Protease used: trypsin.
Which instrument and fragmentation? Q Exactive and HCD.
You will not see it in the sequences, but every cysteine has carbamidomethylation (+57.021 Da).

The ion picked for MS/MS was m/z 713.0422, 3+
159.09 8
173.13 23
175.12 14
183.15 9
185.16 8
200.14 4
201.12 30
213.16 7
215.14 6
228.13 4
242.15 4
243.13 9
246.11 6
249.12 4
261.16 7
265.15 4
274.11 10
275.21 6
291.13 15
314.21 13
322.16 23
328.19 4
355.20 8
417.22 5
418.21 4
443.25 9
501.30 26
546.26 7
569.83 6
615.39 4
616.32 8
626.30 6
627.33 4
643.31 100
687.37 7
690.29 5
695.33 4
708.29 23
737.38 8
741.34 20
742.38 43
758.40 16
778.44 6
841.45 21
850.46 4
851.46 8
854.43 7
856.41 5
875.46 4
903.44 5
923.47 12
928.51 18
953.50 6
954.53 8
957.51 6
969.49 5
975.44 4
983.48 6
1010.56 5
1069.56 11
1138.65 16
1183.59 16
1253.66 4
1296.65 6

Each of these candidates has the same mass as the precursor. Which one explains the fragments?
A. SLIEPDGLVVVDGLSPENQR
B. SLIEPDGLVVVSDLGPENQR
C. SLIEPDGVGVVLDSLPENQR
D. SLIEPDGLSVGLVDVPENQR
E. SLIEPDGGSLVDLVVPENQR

Chosen: E (SLIEPDGGSLVDLVVPENQR). Counting the matched b and y ions gives 8 for A, 8 for B, 8 for C, 10 for D and 15 for E.

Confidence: 99%
Assignments: y5 = 643.31 | y6 = 742.38 | b2 = 201.12 | y5(2+) = 322.16 | a2 = 173.13 | y7 = 841.45 | b12 = 1183.59 | y1 = 175.12 | b3 = 314.21 | y9 = 1069.56 | b4 = 443.25 | int IE = 243.13 | int LV-28 = 185.16 | y8 = 954.53 | int LV = 213.16 | y4 = 546.26 | int IE-28 = 215.14 | b10 = 969.49 | b9 = 856.41 | y3 = 417.22 | int LVD = 328.19